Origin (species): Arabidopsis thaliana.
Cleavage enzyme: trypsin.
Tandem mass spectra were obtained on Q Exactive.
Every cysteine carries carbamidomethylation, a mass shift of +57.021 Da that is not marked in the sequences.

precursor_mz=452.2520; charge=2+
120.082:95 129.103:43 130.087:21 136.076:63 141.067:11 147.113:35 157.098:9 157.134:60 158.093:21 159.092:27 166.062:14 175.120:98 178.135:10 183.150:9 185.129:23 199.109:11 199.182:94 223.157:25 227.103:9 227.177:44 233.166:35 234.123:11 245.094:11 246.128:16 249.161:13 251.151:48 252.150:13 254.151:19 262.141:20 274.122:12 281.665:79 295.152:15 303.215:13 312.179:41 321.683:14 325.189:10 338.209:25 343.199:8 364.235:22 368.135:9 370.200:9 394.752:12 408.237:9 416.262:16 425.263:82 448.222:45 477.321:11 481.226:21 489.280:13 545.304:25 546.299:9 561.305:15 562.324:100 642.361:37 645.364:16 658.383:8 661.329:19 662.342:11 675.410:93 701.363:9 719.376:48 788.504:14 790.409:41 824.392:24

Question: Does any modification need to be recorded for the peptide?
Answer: No, none.

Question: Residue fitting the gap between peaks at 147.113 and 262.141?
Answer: A difference of 115.028 is observed; it matches aspartate (D), residue mass 115.027.

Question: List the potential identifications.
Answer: LAGTLWDK (prob. 99%)

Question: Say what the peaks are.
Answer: 129.103 y(1)-18, 130.087 y(1)-17, 147.113 y(1), 157.134 a(2), 159.092 imm(W), 185.129 b(2), 262.141 y(2), 325.189 b(4)-18, 343.199 b(4), 448.222 y(3), 561.305 y(4), 642.361 b(6), 701.363 y(6)-18, 719.376 y(6), 790.409 y(7)

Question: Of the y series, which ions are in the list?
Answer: y1, y2, y3, y4, y6 and y7.

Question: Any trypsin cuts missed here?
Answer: None present.